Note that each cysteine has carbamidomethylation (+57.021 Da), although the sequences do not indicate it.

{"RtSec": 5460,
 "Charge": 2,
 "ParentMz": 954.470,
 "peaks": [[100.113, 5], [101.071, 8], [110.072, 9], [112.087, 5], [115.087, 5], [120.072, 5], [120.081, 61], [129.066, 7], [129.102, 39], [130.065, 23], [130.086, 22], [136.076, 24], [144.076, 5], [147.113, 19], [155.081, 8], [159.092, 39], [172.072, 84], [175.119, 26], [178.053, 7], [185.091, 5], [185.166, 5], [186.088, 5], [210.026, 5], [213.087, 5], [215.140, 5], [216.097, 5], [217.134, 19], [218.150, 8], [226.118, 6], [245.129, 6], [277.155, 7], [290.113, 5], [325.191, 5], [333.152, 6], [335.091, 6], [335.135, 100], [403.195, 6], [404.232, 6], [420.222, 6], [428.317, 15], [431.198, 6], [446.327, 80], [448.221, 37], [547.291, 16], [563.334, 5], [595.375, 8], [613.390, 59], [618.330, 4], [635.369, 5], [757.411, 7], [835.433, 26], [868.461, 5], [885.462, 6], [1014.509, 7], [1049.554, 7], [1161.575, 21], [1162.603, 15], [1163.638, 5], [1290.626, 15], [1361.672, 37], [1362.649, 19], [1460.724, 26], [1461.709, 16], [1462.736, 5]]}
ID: [Carbamyl]-QYIVAEFEQGHQFLR 99%
Modified residues: carbamylation on the N-terminus
Chemical formula: C87H126N24O25
Theoretical neutral mass: 1906.9326 Da
Bonds covered: 11 of 14
Protein: Tripartite motif-containing protein 26 (TRIM26, Q12899)
Order not shown by the fragments: G10-H11, Q12-L14
Fragment ions: 175.119 [y1+], 563.334 [y4+], 757.411 [y6+], 885.462 [y7+], 1014.509 [y8+], 1161.575 [y9+], 1290.626 [y10+], 1361.672 [y11+], 1460.724 [y12+], 172.072 [b1+], 335.135 [b2+], 448.221 [b3+], 547.291 [b4+], 618.330 [b5+], 431.198 [b3-NH3+], 144.076 [a1+], 420.222 [a3+], 186.088 [int(QG)], 277.155 [int(YI)], 101.071 [Q immonium], 110.072 [H immonium], 112.087 [R-NH3 immonium], 120.081 [F immonium], 136.076 [Y immonium]

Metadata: Species of origin: Homo sapiens. The sample: material: colon tissue; method: LC-MS/MS, Q Exactive HF. Enzyme: trypsin. The experiment used HCD for fragmentation.